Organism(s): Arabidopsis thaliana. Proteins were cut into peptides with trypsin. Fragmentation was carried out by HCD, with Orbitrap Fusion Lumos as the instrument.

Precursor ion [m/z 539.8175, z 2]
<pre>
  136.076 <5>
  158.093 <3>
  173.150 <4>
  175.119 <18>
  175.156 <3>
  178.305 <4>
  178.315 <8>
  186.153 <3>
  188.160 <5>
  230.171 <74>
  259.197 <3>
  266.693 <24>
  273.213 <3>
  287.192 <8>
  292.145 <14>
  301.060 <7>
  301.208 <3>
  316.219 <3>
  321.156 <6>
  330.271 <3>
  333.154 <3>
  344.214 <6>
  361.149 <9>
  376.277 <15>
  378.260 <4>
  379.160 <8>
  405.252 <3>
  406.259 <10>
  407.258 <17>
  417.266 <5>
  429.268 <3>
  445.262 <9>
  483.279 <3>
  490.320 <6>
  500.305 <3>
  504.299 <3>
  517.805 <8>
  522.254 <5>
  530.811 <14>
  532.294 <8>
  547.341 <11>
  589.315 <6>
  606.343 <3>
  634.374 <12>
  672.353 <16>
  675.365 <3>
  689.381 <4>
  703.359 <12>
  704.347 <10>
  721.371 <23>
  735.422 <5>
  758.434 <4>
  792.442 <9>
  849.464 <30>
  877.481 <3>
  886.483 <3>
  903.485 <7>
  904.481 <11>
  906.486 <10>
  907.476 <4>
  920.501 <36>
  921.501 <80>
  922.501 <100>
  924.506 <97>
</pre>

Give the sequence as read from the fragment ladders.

The precursor is at m/z 539.8175, its charge is 2+, and its neutral mass is 1077.620 Da.

y ladder, read from the C-terminal end, beginning with water plus a proton (19.018):
y1 376.277: +357.259 = K(+229.16)
y2 490.320: +114.043 = N
y3 547.341: +57.021 = G
y4 634.374: +87.033 = S
y5 735.422: +101.048 = T
y6 792.442: +57.020 = G
MH+ minus the last y ion: 286.19 = G with the terminal +229.16

From the N-terminus, the b series, with one proton (1.007) as its origin:
b1 287.192: +286.185 = G with the terminal +229.16
b2 344.214: +57.022 = G
b3 445.262: +101.048 = T
b4 532.294: +87.032 = S
b5 589.315: +57.021 = G
b6 703.359: +114.044 = N
From the end of the b ladder to the whole peptide (MH+, less water): 357.26 = K(+229.16)

Sequence matched: [TMT6plex]-GGTSGNK[TMT6plex] (theoretical mass 1077.618 Da).

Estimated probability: 0.99
Assignments: tag ion at 230.171; a1 at 259.197; b1 at 287.192; a2 at 316.219; b2 at 344.214; y1 at 376.277; a3 at 417.266; b3 at 445.262; y2 at 490.320; a4 at 504.299; prec-H2O^2+ at 530.811; b4 at 532.294; y3 at 547.341; b5 at 589.315; y4 at 634.374; a6 at 675.365; b6 at 703.359; y5 at 735.422; y6 at 792.442